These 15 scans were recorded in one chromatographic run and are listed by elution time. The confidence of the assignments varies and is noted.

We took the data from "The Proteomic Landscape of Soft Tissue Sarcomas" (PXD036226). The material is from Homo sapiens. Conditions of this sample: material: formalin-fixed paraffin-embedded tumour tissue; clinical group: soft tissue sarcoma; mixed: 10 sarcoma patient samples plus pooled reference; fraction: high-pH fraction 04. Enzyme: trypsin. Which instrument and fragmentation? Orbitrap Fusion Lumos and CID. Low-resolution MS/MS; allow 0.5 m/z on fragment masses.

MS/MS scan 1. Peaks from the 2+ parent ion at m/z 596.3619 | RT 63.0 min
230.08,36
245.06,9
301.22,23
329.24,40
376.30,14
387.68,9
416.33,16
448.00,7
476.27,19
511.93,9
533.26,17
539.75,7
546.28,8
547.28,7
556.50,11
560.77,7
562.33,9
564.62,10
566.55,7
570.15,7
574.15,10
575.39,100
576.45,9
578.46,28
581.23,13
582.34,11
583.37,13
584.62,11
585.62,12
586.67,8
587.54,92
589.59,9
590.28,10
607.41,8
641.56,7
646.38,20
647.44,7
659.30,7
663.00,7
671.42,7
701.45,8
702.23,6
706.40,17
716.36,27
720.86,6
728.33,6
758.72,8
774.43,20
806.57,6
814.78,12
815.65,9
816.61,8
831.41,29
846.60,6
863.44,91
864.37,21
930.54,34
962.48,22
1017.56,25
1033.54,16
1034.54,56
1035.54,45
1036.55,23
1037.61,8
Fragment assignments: 546.28 (y5) | 659.30 (y6 +L) | 716.36 (y7 +G) | 863.44 (y8 +F) | 329.24 (b1 +[TMT6plex]-V) | 476.27 (b2 +F) | 533.26 (b3 +G) | 646.38 (b4 +L) | 774.43 (b5 +Q) | 831.41 (b6 +G) | 930.54 (b7 +V) | 1017.56 (b8 +S) | 245.06 (y2-NH3) | 301.22 (a1) | 587.54 (parent-H2O²⁺) | 647.44 (b4+i) | 864.37 (y8+i)
Best match: [TMT6plex]-VFGLQGVSR
Est. probability: 0.99
Lower-ranked matches: none

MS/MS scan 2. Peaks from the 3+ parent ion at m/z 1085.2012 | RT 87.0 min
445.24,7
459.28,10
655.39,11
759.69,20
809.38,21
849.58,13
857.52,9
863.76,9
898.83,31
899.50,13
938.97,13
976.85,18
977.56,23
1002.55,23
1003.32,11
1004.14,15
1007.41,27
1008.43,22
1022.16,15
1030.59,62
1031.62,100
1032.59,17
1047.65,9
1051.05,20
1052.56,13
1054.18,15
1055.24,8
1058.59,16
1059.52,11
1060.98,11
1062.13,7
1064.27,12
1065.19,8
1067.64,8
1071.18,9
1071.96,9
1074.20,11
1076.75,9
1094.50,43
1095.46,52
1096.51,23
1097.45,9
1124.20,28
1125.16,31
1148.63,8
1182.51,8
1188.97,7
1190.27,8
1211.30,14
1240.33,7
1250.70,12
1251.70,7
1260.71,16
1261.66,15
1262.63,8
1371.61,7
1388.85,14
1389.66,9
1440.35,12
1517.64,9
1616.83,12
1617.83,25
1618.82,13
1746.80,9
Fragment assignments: 1007.41 (y6) | 1094.50 (y7 +S) | 1250.70 (y9 +GV) | 1054.18 (y16²⁺) | 459.28 (b2 +[TMT6plex]-TQ) | 655.39 (b4 +PV) | 1260.71 (b9) | 1388.85 (b10 +Q) | 1517.64 (b11 +E) | 1616.83 (b12 +V) | 809.38 (b12²⁺) | 1002.55 (b15²⁺ +EEE) | 1030.59 (b16²⁺ +G) | 1124.20 (b18²⁺ +VS) | 1371.61 (b10-NH3) | 1022.16 (b16-H2O²⁺) | 1008.43 (y6+i) | 1251.70 (y9+i) | 1261.66 (b9+i) | 1389.66 (b10+i)
Best match: [TMT6plex]-TQPVTFDEIQEVEEEGVSPM[Oxidation]EEEK[TMT6plex]
Est. probability: 0.90
Lower-ranked matches: none

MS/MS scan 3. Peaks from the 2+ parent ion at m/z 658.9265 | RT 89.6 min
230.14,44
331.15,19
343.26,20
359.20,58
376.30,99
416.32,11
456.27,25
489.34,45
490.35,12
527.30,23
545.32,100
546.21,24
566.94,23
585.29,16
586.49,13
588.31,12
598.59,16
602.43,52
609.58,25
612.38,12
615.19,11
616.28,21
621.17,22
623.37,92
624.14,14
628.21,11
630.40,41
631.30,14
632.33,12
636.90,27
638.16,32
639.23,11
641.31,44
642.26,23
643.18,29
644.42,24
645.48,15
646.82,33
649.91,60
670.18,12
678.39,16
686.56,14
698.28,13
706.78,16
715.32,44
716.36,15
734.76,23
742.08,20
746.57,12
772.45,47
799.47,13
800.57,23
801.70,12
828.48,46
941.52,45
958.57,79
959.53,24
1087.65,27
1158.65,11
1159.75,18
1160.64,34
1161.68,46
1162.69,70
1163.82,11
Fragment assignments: 376.30 (y1 +K[TMT6plex]) | 489.34 (y2 +I) | 602.43 (y3 +L) | 772.45 (y5 +LG) | 958.57 (y6 +W) | 359.20 (b1 +[TMT6plex]-E) | 545.32 (b2 +W) | 715.32 (b4 +LG) | 828.48 (b5 +L) | 941.52 (b6 +I) | 527.30 (b2-H2O) | 331.15 (a1) | 630.40 (a3) | 649.91 (parent-H2O²⁺) | 490.35 (y2+i) | 546.21 (b2+i) | 716.36 (b4+i) | 959.53 (y6+i)
Best match: [TMT6plex]-EWLGLIK[TMT6plex]
Est. probability: 0.45
Lower-ranked matches: [TMT6plex]-EWIGILK[TMT6plex] (prob. 0.45)
Mass alone cannot separate the I and L versions.

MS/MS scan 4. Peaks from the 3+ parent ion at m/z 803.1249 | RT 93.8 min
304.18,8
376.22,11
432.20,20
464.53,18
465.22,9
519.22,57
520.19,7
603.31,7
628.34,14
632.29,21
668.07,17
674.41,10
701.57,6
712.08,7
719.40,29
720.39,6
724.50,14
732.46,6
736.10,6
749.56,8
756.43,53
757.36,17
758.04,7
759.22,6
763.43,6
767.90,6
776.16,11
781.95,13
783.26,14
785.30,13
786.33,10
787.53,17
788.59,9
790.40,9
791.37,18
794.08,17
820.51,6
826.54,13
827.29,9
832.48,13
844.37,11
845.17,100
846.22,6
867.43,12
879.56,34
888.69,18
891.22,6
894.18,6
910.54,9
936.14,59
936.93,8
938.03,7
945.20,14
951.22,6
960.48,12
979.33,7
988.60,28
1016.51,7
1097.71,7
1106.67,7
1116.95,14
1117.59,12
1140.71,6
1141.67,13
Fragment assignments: 304.18 (y2 +ER) | 432.20 (y3 +Q) | 519.22 (y4 +S) | 632.29 (y5 +L) | 719.40 (y6 +S) | 832.48 (y7 +L) | 960.48 (y8 +Q) | 749.56 (y13²⁺) | 826.54 (y15²⁺ +PG) | 628.34 (b4) | 756.43 (b5 +Q) | 910.54 (b7 +PG) | 1106.67 (b9 +PV) | 603.31 (b10²⁺ +V) | 668.07 (b11²⁺ +E) | 724.50 (b12²⁺ +L) | 845.17 (b14²⁺ +QL) | 888.69 (b15²⁺ +S) | 945.20 (b16²⁺ +L) | 988.60 (b17²⁺ +S) | 1116.95 (b19²⁺ +QE) | 879.56 (b15-H2O²⁺) | 936.14 (b16-H2O²⁺) | 520.19 (y4+i) | 720.39 (y6+i) | 757.36 (b5+i)
Best match: [TMT6plex]-VEAVQPGPVVELQLSLSQER
Est. probability: 0.99
Lower-ranked matches: none

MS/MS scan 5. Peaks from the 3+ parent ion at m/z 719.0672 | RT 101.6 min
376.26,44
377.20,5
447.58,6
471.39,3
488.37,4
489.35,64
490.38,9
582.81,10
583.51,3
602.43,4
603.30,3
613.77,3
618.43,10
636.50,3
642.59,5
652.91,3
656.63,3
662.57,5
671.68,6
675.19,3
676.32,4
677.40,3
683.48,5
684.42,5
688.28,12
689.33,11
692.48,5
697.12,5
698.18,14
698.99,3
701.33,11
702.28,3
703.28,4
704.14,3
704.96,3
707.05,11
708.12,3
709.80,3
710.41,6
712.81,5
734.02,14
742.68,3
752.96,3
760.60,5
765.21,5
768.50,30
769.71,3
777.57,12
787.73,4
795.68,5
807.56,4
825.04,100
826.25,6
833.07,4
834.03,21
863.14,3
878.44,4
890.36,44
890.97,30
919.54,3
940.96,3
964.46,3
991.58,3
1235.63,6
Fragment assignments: 376.26 (y1 +K[TMT6plex]) | 489.35 (y2 +L) | 602.43 (y3 +L) | 760.60 (y5 +AS) | 991.58 (y7 +AC[Carbamidomethyl]) | 676.32 (b4) | 807.56 (b5 +M) | 878.44 (b6 +A) | 582.81 (b9²⁺ +TNA) | 1235.63 (b10 +A) | 618.43 (b10²⁺) | 698.18 (b11²⁺ +C[Carbamidomethyl]) | 734.02 (b12²⁺ +A) | 777.57 (b13²⁺ +S) | 834.03 (b14²⁺ +L) | 890.36 (b15²⁺ +L) | 471.39 (y2-H2O) | 768.50 (b13-H2O²⁺) | 825.04 (b14-H2O²⁺) | 377.20 (y1+i) | 490.38 (y2+i)
Best match: [TMT6plex]-LAFDMATNAAC[Carbamidomethyl]ASLLK[TMT6plex]
Est. probability: 0.99
Lower-ranked matches: none

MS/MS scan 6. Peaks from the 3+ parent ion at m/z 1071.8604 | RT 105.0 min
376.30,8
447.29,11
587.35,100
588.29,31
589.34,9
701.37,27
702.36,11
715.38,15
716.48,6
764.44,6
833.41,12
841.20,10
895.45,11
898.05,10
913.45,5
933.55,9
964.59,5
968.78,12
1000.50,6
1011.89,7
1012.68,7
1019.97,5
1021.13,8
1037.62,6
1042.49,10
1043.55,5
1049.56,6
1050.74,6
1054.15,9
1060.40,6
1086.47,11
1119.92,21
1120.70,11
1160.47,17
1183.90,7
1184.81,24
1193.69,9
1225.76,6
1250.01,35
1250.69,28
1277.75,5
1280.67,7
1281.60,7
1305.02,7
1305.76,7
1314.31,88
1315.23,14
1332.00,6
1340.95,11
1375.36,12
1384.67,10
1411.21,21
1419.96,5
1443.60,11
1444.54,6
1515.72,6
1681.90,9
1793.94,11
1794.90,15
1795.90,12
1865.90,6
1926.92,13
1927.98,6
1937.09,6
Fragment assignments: 376.30 (y1 +K[TMT6plex]) | 447.29 (y2 +A) | 764.44 (y5 +ETS) | 895.45 (y6 +M) | 1042.49 (y7 +F) | 1280.67 (b9) | 1443.60 (b10 +Y) | 1086.47 (b17²⁺) | 1160.47 (b18²⁺ +F) | 1225.76 (b19²⁺ +M) | 1340.95 (b21²⁺ +ET) | 1419.96 (b23²⁺ +SA) | 1250.69 (y9-H2O) | 1681.90 (y13-H2O) | 964.59 (b15-H2O²⁺) | 1021.13 (b16-H2O²⁺) | 1375.36 (b22-H2O²⁺) | 1043.55 (y7+i) | 1281.60 (b9+i) | 1444.54 (b10+i)
Best match: [TMT6plex]-MVEYEEAQAYADDNSLLFMETSAK[TMT6plex]
Est. probability: 0.90
Lower-ranked matches: none

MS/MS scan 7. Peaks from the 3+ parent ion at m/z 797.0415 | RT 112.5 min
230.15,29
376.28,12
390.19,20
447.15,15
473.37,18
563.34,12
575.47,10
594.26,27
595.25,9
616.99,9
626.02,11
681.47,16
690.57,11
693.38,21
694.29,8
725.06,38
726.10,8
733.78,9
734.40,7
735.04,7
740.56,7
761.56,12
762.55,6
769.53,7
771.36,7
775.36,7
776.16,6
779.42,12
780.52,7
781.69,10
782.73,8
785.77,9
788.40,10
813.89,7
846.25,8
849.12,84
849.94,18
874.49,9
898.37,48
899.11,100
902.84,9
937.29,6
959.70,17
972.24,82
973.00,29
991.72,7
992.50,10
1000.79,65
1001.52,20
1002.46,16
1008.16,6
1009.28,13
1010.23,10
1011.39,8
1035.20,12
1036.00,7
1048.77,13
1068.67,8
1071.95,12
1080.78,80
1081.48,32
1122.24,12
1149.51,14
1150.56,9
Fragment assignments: 230.15 (y2 +PN) | 390.19 (y3 +C[Carbamidomethyl]) | 447.15 (y4 +G) | 594.26 (y5 +F) | 693.38 (y6 +V) | 874.49 (b5) | 1149.51 (b8 +GAF) | 575.47 (b8²⁺) | 626.02 (b9²⁺ +T) | 690.57 (b10²⁺ +E) | 733.78 (b11²⁺ +S) | 849.12 (b13²⁺ +MV) | 898.37 (b14²⁺ +V) | 972.24 (b15²⁺ +F) | 1000.79 (b16²⁺ +G) | 1080.78 (b17²⁺ +C[Carbamidomethyl]) | 775.36 (y7-NH3) | 616.99 (b9-H2O²⁺) | 681.47 (b10-H2O²⁺) | 725.06 (b11-H2O²⁺) | 991.72 (b16-H2O²⁺) | 595.25 (y5+i) | 694.29 (y6+i) | 1150.56 (b8+i)
Best match: [TMT6plex]-QC[Carbamidomethyl]QDLGAFTESMVVFGC[Carbamidomethyl]PN
Est. probability: 0.90
Lower-ranked matches: none

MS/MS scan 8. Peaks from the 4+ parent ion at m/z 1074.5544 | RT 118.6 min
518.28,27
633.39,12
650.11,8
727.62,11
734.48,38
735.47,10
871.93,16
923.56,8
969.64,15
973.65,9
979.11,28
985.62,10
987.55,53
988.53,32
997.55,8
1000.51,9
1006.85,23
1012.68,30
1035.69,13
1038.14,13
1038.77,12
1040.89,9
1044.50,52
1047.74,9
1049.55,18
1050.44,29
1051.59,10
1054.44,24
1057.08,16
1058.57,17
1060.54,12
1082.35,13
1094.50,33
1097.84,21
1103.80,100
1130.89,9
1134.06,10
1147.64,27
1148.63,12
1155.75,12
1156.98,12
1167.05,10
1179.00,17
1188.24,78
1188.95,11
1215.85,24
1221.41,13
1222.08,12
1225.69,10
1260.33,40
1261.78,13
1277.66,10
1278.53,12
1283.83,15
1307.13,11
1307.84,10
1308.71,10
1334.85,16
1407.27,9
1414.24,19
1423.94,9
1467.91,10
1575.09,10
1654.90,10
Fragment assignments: 518.28 (y3 +AAK[TMT6plex]) | 633.39 (y4 +D) | 734.48 (y5 +T) | 987.55 (y8 +PGV) | 1147.64 (y9 +C[Carbamidomethyl]) | 923.56 (y15²⁺) | 1049.55 (y17²⁺ +HD) | 1156.98 (y19²⁺ +TL) | 1221.41 (y20²⁺ +E) | 1277.66 (y21²⁺ +L) | 727.62 (b5) | 969.64 (b7 +EL) | 1225.69 (b20²⁺) | 1334.85 (b22²⁺ +AM[Oxidation]) | 1467.91 (b24²⁺ +HE) | 979.11 (b24³⁺) | 1012.68 (b25³⁺ +T) | 1575.09 (b26²⁺ +L) | 1050.44 (b26³⁺) | 1103.80 (b27³⁺ +C[Carbamidomethyl]) | 1188.24 (b30³⁺ +PGV) | 1283.83 (b33³⁺ +TDA) | 1654.90 (b27²⁺ or y28-H2O²⁺) | 735.47 (y5+i) | 988.53 (y8+i) | 1148.63 (y9+i)
Best match: [TMT6plex]-VGNVQELSELSEQVLETLHDAM[Oxidation]HETLC[Carbamidomethyl]PGVTDAAK[TMT6plex]
Est. probability: 0.99
Lower-ranked matches: none

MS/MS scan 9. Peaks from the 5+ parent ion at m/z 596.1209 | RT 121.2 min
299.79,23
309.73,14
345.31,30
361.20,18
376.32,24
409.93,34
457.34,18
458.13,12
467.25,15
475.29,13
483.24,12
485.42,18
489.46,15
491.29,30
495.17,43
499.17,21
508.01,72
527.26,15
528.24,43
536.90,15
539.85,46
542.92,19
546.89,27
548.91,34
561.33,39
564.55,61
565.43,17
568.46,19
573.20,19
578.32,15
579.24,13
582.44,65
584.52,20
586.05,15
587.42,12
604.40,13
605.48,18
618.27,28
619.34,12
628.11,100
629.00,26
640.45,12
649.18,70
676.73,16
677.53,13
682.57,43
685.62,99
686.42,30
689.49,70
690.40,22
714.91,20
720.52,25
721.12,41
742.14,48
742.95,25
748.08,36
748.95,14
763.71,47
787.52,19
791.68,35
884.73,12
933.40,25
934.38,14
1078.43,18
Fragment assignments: 376.32 (y1 +K[TMT6plex]) | 508.01 (y6²⁺) | 564.55 (y7²⁺ +L) | 685.62 (y9²⁺ +NQ) | 742.14 (y10²⁺ +L) | 495.17 (y10³⁺) | 791.68 (y11²⁺ +V) | 528.24 (y11³⁺) | 561.33 (y12³⁺ +V) | 884.73 (y13²⁺ +S) | 763.71 (y17³⁺) | 361.20 (b1 +[TMT6plex]-M) | 618.27 (b3 +PC[Carbamidomethyl]) | 933.40 (b6 +AED) | 748.08 (b11²⁺) | 1078.43 (b7-H2O) | 689.49 (b4 or b10-H2O²⁺) | 619.34 (b3+i) | 934.38 (b6+i)
Best match: [TMT6plex]-MPC[Carbamidomethyl]AEDYLSVVLNQLC[Carbamidomethyl]VLHEK[TMT6plex]
Est. probability: 0.99
Lower-ranked matches: none

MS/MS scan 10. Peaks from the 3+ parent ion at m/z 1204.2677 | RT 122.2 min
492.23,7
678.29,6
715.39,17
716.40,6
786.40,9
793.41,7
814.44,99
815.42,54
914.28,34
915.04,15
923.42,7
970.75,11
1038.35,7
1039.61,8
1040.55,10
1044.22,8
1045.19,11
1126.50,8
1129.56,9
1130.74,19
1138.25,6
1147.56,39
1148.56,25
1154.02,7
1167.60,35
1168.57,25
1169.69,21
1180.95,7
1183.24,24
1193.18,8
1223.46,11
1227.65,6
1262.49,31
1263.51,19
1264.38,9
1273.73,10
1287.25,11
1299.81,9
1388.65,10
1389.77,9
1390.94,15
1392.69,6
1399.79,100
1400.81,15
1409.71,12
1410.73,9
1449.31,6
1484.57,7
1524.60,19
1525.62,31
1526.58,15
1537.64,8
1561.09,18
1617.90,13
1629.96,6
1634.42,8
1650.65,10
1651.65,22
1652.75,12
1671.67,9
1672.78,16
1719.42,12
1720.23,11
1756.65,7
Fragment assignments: 492.23 (y4) | 678.29 (y6 +GE) | 793.41 (y7 +D) | 1147.56 (y10 +PQE) | 1262.49 (y11 +D) | 1524.60 (y13 +DF) | 1671.67 (y14 +F) | 715.39 (b4) | 814.44 (b5 +V) | 1039.61 (b7 +PQ) | 1167.60 (b8 +Q) | 914.28 (b14²⁺) | 970.75 (b15²⁺ +L) | 1044.22 (b16²⁺ +F) | 1129.56 (y10-H2O) | 1392.69 (y12-NH3) | 786.40 (a5) | 1409.71 (y12 or b22²⁺) | 716.40 (b4+i) | 815.42 (b5+i) | 1148.56 (y10+i) | 1168.57 (b8+i) | 1263.51 (y11+i)
Best match: [TMT6plex]-DIEQVPQQPTYVQALFDFDPQEDGELGFR
Est. probability: 0.90
Lower-ranked matches: none

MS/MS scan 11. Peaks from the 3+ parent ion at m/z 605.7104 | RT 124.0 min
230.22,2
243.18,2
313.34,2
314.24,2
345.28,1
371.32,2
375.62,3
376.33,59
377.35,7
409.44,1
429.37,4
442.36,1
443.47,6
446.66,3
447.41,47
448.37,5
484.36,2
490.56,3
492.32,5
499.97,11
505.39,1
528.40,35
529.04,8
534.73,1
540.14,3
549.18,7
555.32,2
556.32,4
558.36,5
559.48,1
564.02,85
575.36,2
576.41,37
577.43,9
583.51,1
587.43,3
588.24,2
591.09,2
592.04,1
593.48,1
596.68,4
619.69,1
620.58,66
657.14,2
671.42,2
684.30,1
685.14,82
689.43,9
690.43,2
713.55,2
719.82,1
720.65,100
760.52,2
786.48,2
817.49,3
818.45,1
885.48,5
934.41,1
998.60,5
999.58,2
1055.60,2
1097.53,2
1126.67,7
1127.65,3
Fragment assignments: 376.33 (y1 +K[TMT6plex]) | 447.41 (y2 +A) | 576.41 (y3 +E) | 689.43 (y4 +L) | 817.49 (y6 +GA) | 556.32 (b3 +[TMT6plex]-NLV) | 885.48 (b6 +TEV) | 443.47 (b6²⁺) | 998.60 (b7 +L) | 499.97 (b7²⁺) | 1055.60 (b8 +G) | 1126.67 (b9 +A) | 564.02 (b9²⁺) | 620.58 (b10²⁺ +L) | 685.14 (b11²⁺ +E) | 720.65 (b12²⁺ +A) | 558.36 (y3-H2O) | 528.40 (a3 or b8²⁺) | 377.35 (y1+i) | 448.37 (y2+i) | 559.48 (y3-H2O+i) | 577.43 (y3+i) | 690.43 (y4+i) | 818.45 (y6+i) | 999.58 (b7+i) | 1127.65 (b9+i)
Best match: [TMT6plex]-NLVTEVLGALEAK[TMT6plex]
Est. probability: 0.99
Lower-ranked matches: none

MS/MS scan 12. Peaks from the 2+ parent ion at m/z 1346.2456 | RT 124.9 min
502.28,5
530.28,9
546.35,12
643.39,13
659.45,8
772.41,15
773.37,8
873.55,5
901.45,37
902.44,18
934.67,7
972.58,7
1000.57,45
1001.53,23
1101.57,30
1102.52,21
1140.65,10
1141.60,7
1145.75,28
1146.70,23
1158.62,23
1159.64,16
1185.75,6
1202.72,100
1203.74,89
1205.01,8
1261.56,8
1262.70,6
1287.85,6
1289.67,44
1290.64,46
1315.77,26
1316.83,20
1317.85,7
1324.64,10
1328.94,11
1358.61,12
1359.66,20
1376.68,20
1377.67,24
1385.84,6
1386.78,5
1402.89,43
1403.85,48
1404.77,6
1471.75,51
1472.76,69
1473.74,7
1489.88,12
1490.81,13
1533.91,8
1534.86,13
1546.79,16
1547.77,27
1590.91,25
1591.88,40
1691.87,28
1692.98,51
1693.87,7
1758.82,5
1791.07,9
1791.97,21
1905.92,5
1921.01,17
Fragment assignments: 546.35 (y3 +GLK[TMT6plex]) | 659.45 (y4 +L) | 934.67 (y6 +FQ) | 1145.75 (y8 +PN) | 1202.72 (y9 +G) | 1315.77 (y10 +I) | 1402.89 (y11 +S) | 1533.91 (y12 +M) | 1590.91 (y13 +G) | 1691.87 (y14 +T) | 1791.07 (y15 +V) | 530.28 (b2 +[TMT6plex]-NW) | 643.39 (b3 +I) | 772.41 (b4 +E) | 901.45 (b5 +E) | 1000.57 (b6 +V) | 1101.57 (b7 +T) | 1158.62 (b8 +G) | 1289.67 (b9 +M) | 1376.68 (b10 +S) | 1489.88 (b11 +I) | 1546.79 (b12 +G) | 1185.75 (y9-NH3) | 1385.84 (y11-NH3) | 1140.65 (b8-H2O) | 1358.61 (b10-H2O) | 1359.66 (b10-NH3) | 1471.75 (b11-H2O) | 1472.76 (b11-NH3) | 502.28 (a2) | 873.55 (a5) | 972.58 (a6) | 1261.56 (a9) | 773.37 (b4+i) | 902.44 (b5+i) | 1001.53 (b6+i) | 1102.52 (b7+i) | 1146.70 (y8+i) | 1159.64 (b8+i) | 1203.74 (y9+i) | 1316.83 (y10+i) | 1386.78 (y11-NH3+i) | 1473.74 (b11-NH3+i) | 1490.81 (b11+i)
Best match: [TMT6plex]-NWIEEVTGMSIGPNFQLGLK[TMT6plex]
Est. probability: 0.99
Lower-ranked matches: none

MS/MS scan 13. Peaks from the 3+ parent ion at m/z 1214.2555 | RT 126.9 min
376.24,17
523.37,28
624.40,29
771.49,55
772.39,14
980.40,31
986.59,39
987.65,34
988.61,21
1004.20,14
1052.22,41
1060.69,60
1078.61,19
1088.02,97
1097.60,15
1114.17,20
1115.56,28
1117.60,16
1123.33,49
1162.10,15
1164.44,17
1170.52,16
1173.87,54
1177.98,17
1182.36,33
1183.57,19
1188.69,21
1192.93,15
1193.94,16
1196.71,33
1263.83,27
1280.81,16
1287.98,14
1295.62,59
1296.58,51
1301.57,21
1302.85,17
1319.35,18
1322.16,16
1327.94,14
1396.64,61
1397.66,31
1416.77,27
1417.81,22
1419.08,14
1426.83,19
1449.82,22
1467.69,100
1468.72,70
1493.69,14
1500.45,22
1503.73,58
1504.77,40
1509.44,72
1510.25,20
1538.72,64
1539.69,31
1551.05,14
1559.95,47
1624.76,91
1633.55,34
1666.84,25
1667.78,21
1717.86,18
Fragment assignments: 376.24 (y1 +K[TMT6plex]) | 523.37 (y2 +F) | 624.40 (y3 +T) | 771.49 (y4 +F) | 986.59 (y6 +SQ) | 1115.56 (y7 +E) | 1301.57 (y8 +W) | 1416.77 (y9 +D) | 1503.73 (y10 +S) | 1717.86 (y12 +TL) | 1052.22 (y15²⁺ +QQE) | 1088.02 (y16²⁺ +A) | 1123.33 (y17²⁺ +A) | 1173.87 (y18²⁺ +T) | 1287.98 (y20²⁺ +DL) | 980.40 (b6) | 1295.62 (b9 +SDL) | 1396.64 (b10 +T) | 1467.69 (b11 +A) | 1538.72 (b12 +A) | 1666.84 (b13 +Q) | 1170.52 (b19²⁺) | 1263.83 (b20²⁺ +W) | 1327.94 (b21²⁺ +E) | 1509.44 (b24²⁺ +SQF) | 1559.95 (b25²⁺ +T) | 1633.55 (b26²⁺ +F) | 1097.60 (y7-H2O) | 1078.61 (y16-H2O²⁺) | 1114.17 (y17-H2O²⁺) | 1322.16 (y21-H2O²⁺) | 1493.69 (y24-H2O²⁺) | 1004.20 (b16-H2O²⁺) | 1060.69 (b17-H2O²⁺) | 1319.35 (b21-H2O²⁺) | 1426.83 (b23-H2O²⁺) | 1500.45 (b24-H2O²⁺) | 1164.44 (b8-H2O or y18-H2O²⁺) | 772.39 (y4+i) | 1296.58 (b9+i) | 1397.66 (b10+i) | 1417.81 (y9+i) | 1468.72 (b11+i) | 1504.77 (y10+i) | 1539.69 (b12+i) | 1667.78 (b13+i)
Best match: [TMT6plex]-DEYDDLSDLTAAQQETLSDWESQFTFK[TMT6plex]
Est. probability: 0.99
Lower-ranked matches: none

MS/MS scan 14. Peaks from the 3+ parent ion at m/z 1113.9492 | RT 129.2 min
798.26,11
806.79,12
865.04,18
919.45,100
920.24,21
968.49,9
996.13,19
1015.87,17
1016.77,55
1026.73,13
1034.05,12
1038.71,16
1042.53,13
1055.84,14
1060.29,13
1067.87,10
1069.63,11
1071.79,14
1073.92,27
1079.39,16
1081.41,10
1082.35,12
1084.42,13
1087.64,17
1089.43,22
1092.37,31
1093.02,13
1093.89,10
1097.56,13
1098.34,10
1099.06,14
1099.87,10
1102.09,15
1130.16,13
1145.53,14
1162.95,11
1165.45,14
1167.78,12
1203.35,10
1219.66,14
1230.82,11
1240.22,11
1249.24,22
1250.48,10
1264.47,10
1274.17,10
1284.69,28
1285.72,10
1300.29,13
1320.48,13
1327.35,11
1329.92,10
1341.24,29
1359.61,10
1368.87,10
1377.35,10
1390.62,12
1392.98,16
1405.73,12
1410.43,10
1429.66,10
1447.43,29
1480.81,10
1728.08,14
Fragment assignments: 1728.08 (y14) | 1145.53 (b8) | 968.49 (b15²⁺) | 1249.24 (b20²⁺) | 1284.69 (b21²⁺ +A) | 1341.24 (b22²⁺ +L) | 1390.62 (b23²⁺ +V) | 1447.43 (b24²⁺ +L)
Best match: [TMT6plex]-AAYSFYNVHTQTPLLDLMSDALVLAK[TMT6plex]
Est. probability: 0.90
Lower-ranked matches: none

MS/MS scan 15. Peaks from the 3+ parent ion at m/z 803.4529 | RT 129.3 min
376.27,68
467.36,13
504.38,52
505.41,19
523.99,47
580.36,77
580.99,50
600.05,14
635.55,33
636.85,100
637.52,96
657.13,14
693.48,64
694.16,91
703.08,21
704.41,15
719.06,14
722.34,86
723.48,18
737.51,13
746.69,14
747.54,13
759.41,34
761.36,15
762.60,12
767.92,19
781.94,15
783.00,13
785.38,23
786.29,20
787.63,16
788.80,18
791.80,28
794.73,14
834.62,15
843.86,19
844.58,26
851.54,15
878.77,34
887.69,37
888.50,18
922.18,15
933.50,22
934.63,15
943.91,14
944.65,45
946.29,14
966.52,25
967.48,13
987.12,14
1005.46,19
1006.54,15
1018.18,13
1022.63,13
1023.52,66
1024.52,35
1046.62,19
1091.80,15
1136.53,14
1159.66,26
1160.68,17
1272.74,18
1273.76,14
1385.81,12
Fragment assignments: 376.27 (y1 +K[TMT6plex]) | 504.38 (y2 +Q) | 635.55 (y3 +M) | 722.34 (y4 +S) | 851.54 (y5 +E) | 966.52 (y6 +D) | 1023.52 (y7 +G) | 1136.53 (y8 +L) | 933.50 (b7) | 1046.62 (b8 +L) | 523.99 (b8²⁺) | 1159.66 (b9 +L) | 580.36 (b9²⁺) | 1272.74 (b10 +L) | 636.85 (b10²⁺) | 1385.81 (b11 +L) | 693.48 (b11²⁺) | 887.69 (b15²⁺) | 704.41 (y4-H2O) | 1005.46 (y7-H2O) | 878.77 (b15-H2O²⁺) | 505.41 (y2+i) | 723.48 (y4+i) | 934.63 (b7+i) | 1006.54 (y7-H2O+i) | 1024.52 (y7+i) | 1160.68 (b9+i) | 1273.76 (b10+i)
Best match: [TMT6plex]-TGSDLMVLLLLGDESMQK[TMT6plex]
Est. probability: 0.99
Lower-ranked matches: none